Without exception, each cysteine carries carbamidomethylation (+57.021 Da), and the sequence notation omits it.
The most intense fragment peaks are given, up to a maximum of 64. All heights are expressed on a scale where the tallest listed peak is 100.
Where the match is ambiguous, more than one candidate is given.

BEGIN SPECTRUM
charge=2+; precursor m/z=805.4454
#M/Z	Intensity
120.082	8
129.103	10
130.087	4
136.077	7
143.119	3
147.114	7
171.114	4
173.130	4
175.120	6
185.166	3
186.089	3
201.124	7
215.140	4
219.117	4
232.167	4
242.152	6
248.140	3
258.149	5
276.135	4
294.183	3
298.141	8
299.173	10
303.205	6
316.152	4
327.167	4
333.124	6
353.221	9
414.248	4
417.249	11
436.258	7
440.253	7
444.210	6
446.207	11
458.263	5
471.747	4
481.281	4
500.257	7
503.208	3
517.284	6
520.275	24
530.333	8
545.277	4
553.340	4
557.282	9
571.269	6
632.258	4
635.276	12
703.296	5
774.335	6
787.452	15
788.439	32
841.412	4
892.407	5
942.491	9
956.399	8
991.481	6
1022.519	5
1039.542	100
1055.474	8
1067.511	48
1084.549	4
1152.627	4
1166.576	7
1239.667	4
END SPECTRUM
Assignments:
175.120: y1
414.248: y4
942.491: y9
471.747: y9 2+
1039.542: y10
520.275: y10 2+
1152.627: y11
1239.667: y12
171.114: b2
458.263: b5
1022.519: y10-NH3
353.221: b4-H2O
440.253: b5-H2O
553.340: b6-H2O
143.119: a2
258.149: int(GVT)
Candidate: IGVTSLPPTGCLPAAR
Chance of being right: 90%
Elemental formula: C70H120N20O21S
Precursor error: +6.5 ppm
Bonds covered: 7 of 15
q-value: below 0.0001
Order not shown by the fragments: I1-G2, V3-T4, P8-L12, P13-A15

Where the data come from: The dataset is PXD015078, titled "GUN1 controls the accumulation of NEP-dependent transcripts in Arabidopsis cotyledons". The sample is from Arabidopsis thaliana. Soluble protein extracts from 6-day-old seedlings grown on plates with or without the plastid translation inhibitor lincomycin were analysed by DDA proteomics to find chloroplast transit peptide fragments. Wild type and gun1 mutants were compared; the runs here are wild type (Col-0) only. Recorded for this sample: strain: Col-0; genotype: wild type; material: seedlings (cotyledons); treatment: lincomycin; time: 6 days after sowing; extract: soluble protein fraction. For digestion, trypsin was used. The instrument was Q Exactive.